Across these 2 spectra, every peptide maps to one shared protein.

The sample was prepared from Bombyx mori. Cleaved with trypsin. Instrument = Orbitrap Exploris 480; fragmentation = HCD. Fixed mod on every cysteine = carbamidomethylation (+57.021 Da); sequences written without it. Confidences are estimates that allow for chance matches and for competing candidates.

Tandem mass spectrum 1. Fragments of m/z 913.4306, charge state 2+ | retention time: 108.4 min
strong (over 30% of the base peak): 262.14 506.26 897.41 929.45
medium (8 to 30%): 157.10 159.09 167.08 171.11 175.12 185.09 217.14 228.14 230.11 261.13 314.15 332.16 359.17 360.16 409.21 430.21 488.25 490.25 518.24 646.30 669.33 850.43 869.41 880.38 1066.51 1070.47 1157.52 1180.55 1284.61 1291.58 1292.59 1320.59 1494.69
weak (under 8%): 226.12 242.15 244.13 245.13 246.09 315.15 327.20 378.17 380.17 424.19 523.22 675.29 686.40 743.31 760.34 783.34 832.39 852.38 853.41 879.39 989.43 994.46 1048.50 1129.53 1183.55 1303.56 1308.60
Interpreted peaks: y(2) +DK at 262.14, y(3) +F at 409.21, y(4) +P at 506.26, y(5) +Y at 669.33, y(6) +Y at 832.39, y(7) +P at 929.45, y(8) +H at 1066.51, y(9) +N at 1180.55, y(10) +Q at 1308.60, y(11) +W at 1494.69, b(2) +PS at 185.09, b(3) +F at 332.16, b(4) +W at 518.24, b(5) +Q at 646.30, b(6) +N at 760.34, b(7) +H at 897.41, b(8) +P at 994.46, b(9) +Y at 1157.52, b(10) +Y at 1320.59, y(2)-H2O at 244.13, y(4)-H2O at 488.25, y(8)-H2O at 1048.50, y(10)-NH3 at 1291.58, b(2)-H2O at 167.08, b(3)-H2O at 314.15, b(7)-H2O at 879.39, b(7)-NH3 at 880.38, b(10)-NH3 at 1303.56, a(2) at 157.10, a(4) at 490.25, a(7) at 869.41, a(9) at 1129.53, a(10) at 1292.59, int(PY) at 261.13, int(WQ) at 315.15, int(PFD) at 360.16, int(QNH) at 380.17, int(PYY) at 424.19, int(YPFD) at 523.22, int(PYYPFD) at 783.34, imm W at 159.09
What it could be:
1. PSFWQNHPYYPFDK, 90%

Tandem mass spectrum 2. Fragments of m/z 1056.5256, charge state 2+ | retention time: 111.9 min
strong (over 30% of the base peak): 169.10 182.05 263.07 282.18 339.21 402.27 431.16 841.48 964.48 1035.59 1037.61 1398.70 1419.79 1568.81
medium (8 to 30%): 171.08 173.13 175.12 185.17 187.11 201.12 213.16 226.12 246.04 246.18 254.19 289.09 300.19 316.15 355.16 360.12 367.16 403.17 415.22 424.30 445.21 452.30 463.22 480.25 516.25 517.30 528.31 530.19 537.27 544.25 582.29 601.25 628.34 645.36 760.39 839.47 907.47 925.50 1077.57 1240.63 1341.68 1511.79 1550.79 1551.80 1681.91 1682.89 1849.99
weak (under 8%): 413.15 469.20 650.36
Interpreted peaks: y(2) +VK at 246.18, y(4) +GV at 402.27, y(5) +N[Deamidated] at 517.30, y(6) +Q at 645.36, y(7) +D at 760.39, y(8) +F at 907.47, y(9) +G at 964.48, y(10) +L at 1077.57, y(11) +Y at 1240.63, y(12) +T at 1341.68, y(13) +G at 1398.70, y(14) +L at 1511.79, y(15) +G at 1568.81, y(16) +I at 1681.91, y(18) +PA at 1849.99, y(18)²⁺ at 925.50, b(2) +DM[Oxidation] at 263.07, b(3) +P at 360.12, b(4) +A at 431.16, b(5) +I at 544.25, y(6)-NH3 at 628.34, y(15)-H2O at 1550.79, b(4)-H2O at 413.15, b(5)-CH4SO at 480.25, b(6)-CH4SO at 537.27, b(7)-CH4SO at 650.36, a(4) at 403.17, a(5) at 516.25, int(PA) at 169.10, int(PAI) at 282.18, int(PAIG) at 339.21, y(15)-H2O 13C at 1551.80
What it could be:
1. DM[Oxidation]PAIGLGTYLGFDQN[Deamidated]GVVK, 99%

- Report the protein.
  3DE-3beta-reductase (101735876, A0A1B2G267).

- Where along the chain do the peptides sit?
  DMPAIGLGTYLGFDQNGVVK (33-52), PSFWQNHPYYPFDK (318-331).

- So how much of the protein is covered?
  Residues covered: 34; residues in the protein: 343; coverage: 10%.